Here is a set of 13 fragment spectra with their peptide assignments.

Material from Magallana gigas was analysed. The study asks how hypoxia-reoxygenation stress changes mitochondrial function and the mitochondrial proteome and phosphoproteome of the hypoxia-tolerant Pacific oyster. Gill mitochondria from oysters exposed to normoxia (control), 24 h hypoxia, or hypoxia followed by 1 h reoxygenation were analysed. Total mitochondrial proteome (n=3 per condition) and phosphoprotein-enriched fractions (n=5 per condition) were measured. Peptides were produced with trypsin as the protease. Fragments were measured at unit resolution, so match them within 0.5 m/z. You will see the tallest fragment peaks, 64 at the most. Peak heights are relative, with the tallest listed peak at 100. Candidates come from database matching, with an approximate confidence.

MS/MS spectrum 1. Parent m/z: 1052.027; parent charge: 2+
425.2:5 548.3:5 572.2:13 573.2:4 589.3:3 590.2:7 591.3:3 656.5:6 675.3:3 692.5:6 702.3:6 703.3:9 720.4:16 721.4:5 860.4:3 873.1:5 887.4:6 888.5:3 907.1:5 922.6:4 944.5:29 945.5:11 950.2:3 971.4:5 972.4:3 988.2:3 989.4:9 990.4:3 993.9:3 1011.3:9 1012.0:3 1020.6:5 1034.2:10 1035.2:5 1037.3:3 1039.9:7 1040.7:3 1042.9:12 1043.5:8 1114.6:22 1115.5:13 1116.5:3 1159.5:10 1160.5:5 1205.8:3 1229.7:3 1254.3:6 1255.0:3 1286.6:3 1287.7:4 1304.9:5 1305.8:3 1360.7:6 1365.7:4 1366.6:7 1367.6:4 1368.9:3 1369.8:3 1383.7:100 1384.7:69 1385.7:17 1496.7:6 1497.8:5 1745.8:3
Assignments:
548.3 → y5
887.4 → y8
944.5 → y9
1114.6 → y11
1229.7 → y12
1286.6 → y13
1383.7 → y14
1496.7 → y15
922.6 → y18^2
720.4 → b6
989.4 → b9
1159.5 → b11
1365.7 → y14-H2O
1366.6 → y14-NH3
589.3 → b5-H2O
590.2 → b5-NH3
702.3 → b6-H2O
703.3 → b6-NH3
971.4 → b9-H2O
1042.9 → parent-H2O^2
591.3 → b5-NH3 13C
721.4 → b6 13C
888.5 → y8 13C
945.5 → y9 13C
990.4 → b9 13C
1115.5 → y11 13C
1160.5 → b11 13C
1367.6 → y14-NH3 13C
1384.7 → y14 13C
1497.8 → y15 13C
Peptide candidates: {"QMVTM(+15.99)IPGDGIGPEISQSVK": "good, 85%", "QM(+15.99)VTMIPGDGIGPEISQSVK": "speculative, 10%"}
The doubt is over which residue is modified.
Calculated mass: 2102.0388 Da; Residues whose order the peaks leave open: Q1-M2, V3-M5, G10-I11, P13-I15, S16-K20

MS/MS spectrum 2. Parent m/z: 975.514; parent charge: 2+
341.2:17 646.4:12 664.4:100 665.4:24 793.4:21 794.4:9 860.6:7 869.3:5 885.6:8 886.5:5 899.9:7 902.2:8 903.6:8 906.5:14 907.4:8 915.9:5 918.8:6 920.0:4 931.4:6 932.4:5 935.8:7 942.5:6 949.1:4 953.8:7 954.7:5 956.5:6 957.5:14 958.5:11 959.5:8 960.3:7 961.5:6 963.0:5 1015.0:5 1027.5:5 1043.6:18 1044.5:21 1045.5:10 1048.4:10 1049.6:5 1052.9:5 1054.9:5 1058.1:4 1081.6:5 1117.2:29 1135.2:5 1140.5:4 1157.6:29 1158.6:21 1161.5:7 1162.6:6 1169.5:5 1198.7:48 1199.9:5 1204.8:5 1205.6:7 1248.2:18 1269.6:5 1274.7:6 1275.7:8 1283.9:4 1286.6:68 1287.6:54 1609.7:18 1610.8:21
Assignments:
341.2 → y3
664.4 → y6
793.4 → y7
906.5 → y8
1048.4 → y10
1161.5 → y11
1274.7 → y12
902.2 → b8
1044.5 → b10
1157.6 → b11
1286.6 → b12
1609.7 → b15
646.4 → y6-H2O
885.6 → b8-NH3
956.5 → b9-NH3
1027.5 → b10-NH3
1140.5 → b11-NH3
1269.6 → b12-NH3
665.4 → y6 13C
794.4 → y7 13C
886.5 → b8-NH3 13C
907.4 → y8 13C
1045.5 → b10 13C
1158.6 → b11 13C
1162.6 → y11 13C
1287.6 → b12 13C
1610.8 → b15 13C
Peptide candidates: {"NVFDEAILAALEPPEPPK": "firm, 99%"}
Calculated mass: 1949.0146 Da; Residues whose order the peaks leave open: N1-A6, P13-E15, P16-K18

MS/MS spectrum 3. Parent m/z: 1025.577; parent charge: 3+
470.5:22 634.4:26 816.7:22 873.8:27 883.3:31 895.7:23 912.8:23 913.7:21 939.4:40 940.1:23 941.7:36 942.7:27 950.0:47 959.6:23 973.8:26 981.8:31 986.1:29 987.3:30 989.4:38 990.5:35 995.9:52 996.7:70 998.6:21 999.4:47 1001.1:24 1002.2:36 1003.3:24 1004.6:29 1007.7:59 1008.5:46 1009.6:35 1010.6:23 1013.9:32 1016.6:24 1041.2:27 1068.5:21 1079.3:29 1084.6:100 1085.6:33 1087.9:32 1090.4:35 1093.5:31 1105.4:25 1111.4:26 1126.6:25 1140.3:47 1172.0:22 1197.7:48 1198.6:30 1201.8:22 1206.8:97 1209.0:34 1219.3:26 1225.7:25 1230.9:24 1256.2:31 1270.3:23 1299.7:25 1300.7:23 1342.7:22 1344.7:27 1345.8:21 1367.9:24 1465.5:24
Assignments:
1084.6 → y9
1197.7 → y10
1367.9 → y12
1093.5 → b10
939.4 → b18^2
995.9 → b19^2
1342.7 → b25-H2O^2
883.3 → b8 or b17^2
987.3 → y8 or b19-H2O^2
1085.6 → y9 13C
1198.6 → y10 13C
Peptide candidates: {"LLSSDRNPPIDDLIASGILPILVEC(+57.02)LLK": "good, 90%"}
Calculated mass: 3073.7097 Da; Residues whose order the peaks leave open: L1-I10, D11-S16, G17-I18, P20-K28

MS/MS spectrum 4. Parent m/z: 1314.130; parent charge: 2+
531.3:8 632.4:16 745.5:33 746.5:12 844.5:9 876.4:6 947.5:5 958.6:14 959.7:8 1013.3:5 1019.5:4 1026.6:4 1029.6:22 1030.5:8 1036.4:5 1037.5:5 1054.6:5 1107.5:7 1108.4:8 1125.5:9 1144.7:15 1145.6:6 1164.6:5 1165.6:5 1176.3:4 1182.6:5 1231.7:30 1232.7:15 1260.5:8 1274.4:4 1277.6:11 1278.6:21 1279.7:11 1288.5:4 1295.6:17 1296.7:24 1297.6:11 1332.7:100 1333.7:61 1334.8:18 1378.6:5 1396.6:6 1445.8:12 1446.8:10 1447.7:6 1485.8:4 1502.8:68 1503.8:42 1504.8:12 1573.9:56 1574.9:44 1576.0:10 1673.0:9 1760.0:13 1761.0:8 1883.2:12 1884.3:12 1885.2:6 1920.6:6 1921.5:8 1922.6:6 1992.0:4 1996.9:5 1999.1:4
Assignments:
531.3 → y4
632.4 → y5
745.5 → y6
844.5 → y7
958.6 → y8
1029.6 → y9
1144.7 → y10
1231.7 → y11
1332.7 → y12
1445.8 → y13
1502.8 → y14
1573.9 → y15
1673.0 → y16
1760.0 → y17
1176.3 → y22^2
1054.6 → b9
1125.5 → b10
1182.6 → b11
1295.6 → b12
1396.6 → b13
1485.8 → y14-NH3
1036.4 → b9-H2O
1107.5 → b10-H2O
1108.4 → b10-NH3
1164.6 → b11-H2O
1277.6 → b12-H2O
1278.6 → b12-NH3
1378.6 → b13-H2O
1026.6 → a9
746.5 → y6 13C
959.7 → y8 13C
1030.5 → y9 13C
1145.6 → y10 13C
1232.7 → y11 13C
1279.7 → b12-NH3 13C
1333.7 → y12 13C
1446.8 → y13 13C
1503.8 → y14 13C
1574.9 → y15 13C
1761.0 → y17 13C
Peptide candidates: {"LYNDMAC(+57.02)SVAGITSDANVLTNELR": "firm, 99%"}
Calculated mass: 2626.2367 Da; Residues whose order the peaks leave open: L1-Y2, N3-C7, N21-R24

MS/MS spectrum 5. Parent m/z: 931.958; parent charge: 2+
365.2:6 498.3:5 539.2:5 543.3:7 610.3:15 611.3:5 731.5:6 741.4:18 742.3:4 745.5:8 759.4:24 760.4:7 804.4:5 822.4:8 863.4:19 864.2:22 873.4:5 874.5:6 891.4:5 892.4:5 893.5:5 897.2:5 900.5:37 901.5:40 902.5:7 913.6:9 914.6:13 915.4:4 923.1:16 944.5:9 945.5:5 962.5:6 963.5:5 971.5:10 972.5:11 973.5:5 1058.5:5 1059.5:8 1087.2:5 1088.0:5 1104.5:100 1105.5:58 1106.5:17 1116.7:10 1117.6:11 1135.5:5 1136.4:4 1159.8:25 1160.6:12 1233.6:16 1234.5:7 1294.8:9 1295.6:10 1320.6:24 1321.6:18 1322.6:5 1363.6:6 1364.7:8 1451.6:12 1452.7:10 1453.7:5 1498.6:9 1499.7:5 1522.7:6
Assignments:
365.2 → y3
822.4 → y8
1104.5 → y11
1233.6 → y12
1320.6 → y13
1451.6 → y14
1522.7 → y15
543.3 → b6
759.4 → b8
1498.6 → b16
804.4 → y8-H2O
873.4 → y18-H2O^2
741.4 → b8-H2O
731.5 → a8
923.1 → parent-H2O^2
760.4 → b8 13C
1105.5 → y11 13C
1234.5 → y12 13C
1321.6 → y13 13C
1452.7 → y14 13C
1499.7 → b16 13C
Peptide candidates: {"VGALAMSEPNAGSDVVSMK": "good, 90%"}
Calculated mass: 1861.8914 Da; Residues whose order the peaks leave open: V1-L4, P9-A11, G12-V16, S17-K19

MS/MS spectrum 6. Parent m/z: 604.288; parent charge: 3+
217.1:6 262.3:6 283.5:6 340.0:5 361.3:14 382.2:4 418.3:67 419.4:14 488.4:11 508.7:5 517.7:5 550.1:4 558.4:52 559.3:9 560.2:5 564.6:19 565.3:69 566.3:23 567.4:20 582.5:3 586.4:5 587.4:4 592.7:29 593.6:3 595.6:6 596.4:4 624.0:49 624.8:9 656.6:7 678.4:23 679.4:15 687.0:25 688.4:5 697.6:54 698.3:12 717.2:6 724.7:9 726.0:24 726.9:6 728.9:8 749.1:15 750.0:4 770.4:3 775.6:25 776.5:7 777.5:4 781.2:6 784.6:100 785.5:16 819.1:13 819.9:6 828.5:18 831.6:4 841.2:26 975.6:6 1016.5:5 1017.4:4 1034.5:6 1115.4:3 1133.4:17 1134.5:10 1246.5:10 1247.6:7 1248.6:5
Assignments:
262.3 → y2
361.3 → y3
418.3 → y4
565.3 → y5
678.4 → y6
770.4 → b6
1034.5 → b8
517.7 → b8^2
1133.4 → b9
1246.5 → b10
624.0 → b10^2
697.6 → b11^2
726.0 → b12^2
775.6 → b13^2
819.1 → b14^2
508.7 → b8-H2O^2
1115.4 → b9-H2O
558.4 → b9-H2O^2
688.4 → b11-H2O^2
419.4 → y4 13C
566.3 → y5 13C
1134.5 → b9 13C
1247.6 → b10 13C
Peptide candidates: {"MTEMNYYTVLFGVSR": "firm, 99%"}
Calculated mass: 1809.8430 Da; Residues whose order the peaks leave open: M1-Y6, Y7-T8

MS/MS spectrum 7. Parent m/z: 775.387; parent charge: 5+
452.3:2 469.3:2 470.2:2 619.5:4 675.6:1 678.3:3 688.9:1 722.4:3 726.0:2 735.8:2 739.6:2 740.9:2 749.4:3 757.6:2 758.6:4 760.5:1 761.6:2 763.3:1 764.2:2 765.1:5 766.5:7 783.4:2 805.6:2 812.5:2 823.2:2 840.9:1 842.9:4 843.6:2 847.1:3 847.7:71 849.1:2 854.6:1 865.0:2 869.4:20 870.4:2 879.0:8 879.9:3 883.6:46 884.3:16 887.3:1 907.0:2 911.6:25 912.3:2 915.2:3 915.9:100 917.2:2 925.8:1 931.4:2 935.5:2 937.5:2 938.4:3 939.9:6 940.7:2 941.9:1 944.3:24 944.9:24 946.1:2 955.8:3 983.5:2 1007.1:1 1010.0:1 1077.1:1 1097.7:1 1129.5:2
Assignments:
937.5 → y8
869.4 → y16^2
883.6 → y24^3
Peptide candidates: {"VDEGSPAEAAGLKEGDRIVEINGTNIGNENHQQVVGR": "good, 90%"}
Calculated mass: 3871.9049 Da; Residues whose order the peaks leave open: V1-K13, E14-I21, N22-E29, N30-R37

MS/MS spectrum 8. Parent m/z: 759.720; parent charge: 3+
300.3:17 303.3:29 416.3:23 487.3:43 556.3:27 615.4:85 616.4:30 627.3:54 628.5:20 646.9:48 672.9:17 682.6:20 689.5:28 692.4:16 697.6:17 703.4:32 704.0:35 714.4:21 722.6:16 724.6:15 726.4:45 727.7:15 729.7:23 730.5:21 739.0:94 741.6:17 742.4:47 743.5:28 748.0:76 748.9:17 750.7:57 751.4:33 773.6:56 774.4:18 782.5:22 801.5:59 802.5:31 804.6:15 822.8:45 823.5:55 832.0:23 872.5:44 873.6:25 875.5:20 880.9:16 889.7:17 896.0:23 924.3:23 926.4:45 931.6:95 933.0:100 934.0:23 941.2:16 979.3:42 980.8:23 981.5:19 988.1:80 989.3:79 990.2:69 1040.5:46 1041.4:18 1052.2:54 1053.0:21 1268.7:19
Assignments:
303.3 → y2
416.3 → y3
487.3 → y4
615.4 → y5
714.4 → y6
801.5 → y7
872.5 → y8
889.7 → y16^2
933.0 → y17^2
300.3 → b3
646.9 → b12^2
703.4 → b13^2
739.0 → b14^2
782.5 → b15^2
832.0 → b16^2
896.0 → b17^2
931.6 → b18^2
988.1 → b19^2
1052.2 → b20^2
616.4 → y5 13C
802.5 → y7 13C
873.6 → y8 13C
Peptide candidates: {"DAILSSDDFGRDLASVQALQR": "firm, 99%"}
Calculated mass: 2276.1397 Da; Residues whose order the peaks leave open: D1-I3, S6-D12

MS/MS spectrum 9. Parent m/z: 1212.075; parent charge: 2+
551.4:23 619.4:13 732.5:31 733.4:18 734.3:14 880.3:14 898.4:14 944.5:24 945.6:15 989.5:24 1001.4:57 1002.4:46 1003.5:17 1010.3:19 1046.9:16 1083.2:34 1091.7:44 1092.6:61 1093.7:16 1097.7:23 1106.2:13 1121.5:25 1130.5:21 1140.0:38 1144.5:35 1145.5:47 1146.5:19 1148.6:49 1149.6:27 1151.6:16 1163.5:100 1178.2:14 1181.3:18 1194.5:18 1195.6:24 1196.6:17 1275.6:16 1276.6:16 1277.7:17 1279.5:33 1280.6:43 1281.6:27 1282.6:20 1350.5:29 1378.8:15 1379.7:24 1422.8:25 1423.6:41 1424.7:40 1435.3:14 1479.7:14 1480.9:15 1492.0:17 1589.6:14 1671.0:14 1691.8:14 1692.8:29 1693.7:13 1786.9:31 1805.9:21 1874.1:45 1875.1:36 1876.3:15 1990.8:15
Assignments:
619.4 → y6
732.5 → y7
944.5 → y9
1001.4 → y10
1148.6 → y11
1279.5 → y12
1378.8 → y13
1091.7 → y20^2
551.4 → b5
898.4 → b8
1144.5 → b10
1275.6 → b11
1422.8 → b12
1479.7 → b13
1691.8 → b15
880.3 → b8-H2O
1786.9 → b16-H2O
733.4 → y7 13C
945.6 → y9 13C
1002.4 → y10 13C
1149.6 → y11 13C
1276.6 → b11 13C
1480.9 → b13 13C
Peptide candidates: {"KLHGDSPYFVMFGPDIC(+57.02)GPGTK": "good, 90%"}
Calculated mass: 2422.1450 Da; Residues whose order the peaks leave open: K1-L2, H3-D5, S6-Y8, P14-D15, C17-K22

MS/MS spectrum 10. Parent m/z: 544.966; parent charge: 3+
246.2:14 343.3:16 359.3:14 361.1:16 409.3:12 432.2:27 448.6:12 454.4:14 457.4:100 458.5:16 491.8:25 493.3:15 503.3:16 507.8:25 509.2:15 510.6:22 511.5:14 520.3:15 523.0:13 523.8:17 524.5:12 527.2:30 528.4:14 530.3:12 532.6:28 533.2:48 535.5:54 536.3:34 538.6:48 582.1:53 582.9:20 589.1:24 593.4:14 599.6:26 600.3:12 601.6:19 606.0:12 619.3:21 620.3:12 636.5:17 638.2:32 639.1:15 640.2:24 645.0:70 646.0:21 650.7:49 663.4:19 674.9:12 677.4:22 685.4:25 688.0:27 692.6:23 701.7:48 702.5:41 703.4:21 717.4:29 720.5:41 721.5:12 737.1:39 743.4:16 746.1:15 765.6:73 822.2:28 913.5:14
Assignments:
503.3 → y5
717.4 → y7
913.5 → y9
457.4 → y9^2
507.8 → y10^2
746.1 → y14^2
619.3 → b6
720.5 → b7
509.2 → b10^2
721.5 → b7 13C
Peptide candidates: {"AAAEYLTPVTLELGGK": "good, 90%"}
Calculated mass: 1631.8770 Da; Residues whose order the peaks leave open: A3-L6, P8-V9, E12-K16

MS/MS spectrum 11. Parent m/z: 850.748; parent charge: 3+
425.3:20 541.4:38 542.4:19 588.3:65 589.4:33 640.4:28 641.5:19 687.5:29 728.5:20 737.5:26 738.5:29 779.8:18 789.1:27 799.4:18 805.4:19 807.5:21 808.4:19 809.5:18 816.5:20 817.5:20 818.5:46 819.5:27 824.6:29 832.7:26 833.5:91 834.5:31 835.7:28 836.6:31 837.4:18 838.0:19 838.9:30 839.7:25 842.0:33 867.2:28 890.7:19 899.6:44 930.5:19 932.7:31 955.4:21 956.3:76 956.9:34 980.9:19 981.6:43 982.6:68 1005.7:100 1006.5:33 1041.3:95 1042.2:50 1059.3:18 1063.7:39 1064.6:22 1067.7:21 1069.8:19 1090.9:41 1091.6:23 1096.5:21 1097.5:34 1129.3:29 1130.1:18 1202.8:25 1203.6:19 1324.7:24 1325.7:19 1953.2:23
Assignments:
425.3 → y3
588.3 → y4
687.5 → y5
818.5 → y6
981.6 → y7
1096.5 → y8
1324.7 → y10
956.3 → y15^2
1005.7 → y16^2
1041.3 → y17^2
1090.9 → y18^2
541.4 → b6
640.4 → b7
867.2 → b16^2
932.7 → b17^2
1063.7 → b19^2
1129.3 → b20^2
1202.8 → b21^2
832.7 → y13-H2O^2
737.5 → b8-NH3
589.4 → y4 13C
819.5 → y6 13C
1325.7 → y10 13C
Peptide candidates: {"GVDVVAVNDPFIDLDYMVYMFK": "firm, 99%"}
Calculated mass: 2549.2222 Da; Residues whose order the peaks leave open: G1-V4, N8-I12, D13-L14

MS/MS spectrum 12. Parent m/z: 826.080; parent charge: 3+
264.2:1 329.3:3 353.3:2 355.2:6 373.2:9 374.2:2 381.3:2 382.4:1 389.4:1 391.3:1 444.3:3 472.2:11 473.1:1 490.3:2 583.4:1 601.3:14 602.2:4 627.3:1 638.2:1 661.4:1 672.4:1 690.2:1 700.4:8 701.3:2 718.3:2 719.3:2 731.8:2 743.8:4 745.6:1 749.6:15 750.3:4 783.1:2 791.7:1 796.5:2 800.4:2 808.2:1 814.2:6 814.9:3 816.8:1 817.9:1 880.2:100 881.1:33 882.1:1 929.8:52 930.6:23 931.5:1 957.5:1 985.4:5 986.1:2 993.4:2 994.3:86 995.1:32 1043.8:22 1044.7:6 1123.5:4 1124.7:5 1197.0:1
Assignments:
880.2 → y16^2
929.8 → y17^2
994.3 → y18^2
1043.8 → y19^2
1123.5 → y20^2
749.6 → y20^3
783.1 → y21^3
718.3 → b6
444.3 → y4-NH3
373.2 → b3-H2O
472.2 → b4-H2O
601.3 → b5-H2O
700.4 → b6-H2O
473.1 → b4-H2O 13C
602.2 → b5-H2O 13C
701.3 → b6-H2O 13C
Peptide candidates: {"ETC(+57.02)VEVPTVTWEDIGGLESVKK": "good, 90%"}
Calculated mass: 2475.2203 Da; Residues whose order the peaks leave open: P7-K22

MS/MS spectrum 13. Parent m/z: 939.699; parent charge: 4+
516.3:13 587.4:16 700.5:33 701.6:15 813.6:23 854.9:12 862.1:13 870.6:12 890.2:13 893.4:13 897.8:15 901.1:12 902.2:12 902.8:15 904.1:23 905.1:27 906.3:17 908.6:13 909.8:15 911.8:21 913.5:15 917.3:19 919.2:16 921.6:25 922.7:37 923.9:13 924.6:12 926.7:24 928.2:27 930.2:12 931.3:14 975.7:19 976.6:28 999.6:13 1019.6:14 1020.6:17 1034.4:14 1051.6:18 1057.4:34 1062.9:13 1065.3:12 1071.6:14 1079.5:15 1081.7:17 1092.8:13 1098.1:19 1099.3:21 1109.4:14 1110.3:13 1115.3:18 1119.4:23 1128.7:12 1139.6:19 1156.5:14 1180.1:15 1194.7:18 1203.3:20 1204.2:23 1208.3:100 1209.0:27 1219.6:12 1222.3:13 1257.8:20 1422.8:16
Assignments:
516.3 → y4
587.4 → y5
700.5 → y6
813.6 → y7
1128.7 → y10
904.1 → y16^2
1081.7 → y19^2
854.9 → b14^2
975.7 → b16^2
1422.8 → b24^2
701.6 → y6 13C
Peptide candidates: {"EIYC(+57.02)HQTC(+57.02)ATDTNNIQFVFDAVTDVIIANNLR": "good, 90%"}
Calculated mass: 3754.7719 Da; Residues whose order the peaks leave open: E1-N13, I15-Q16, F17-V22, T23-D24, N29-R32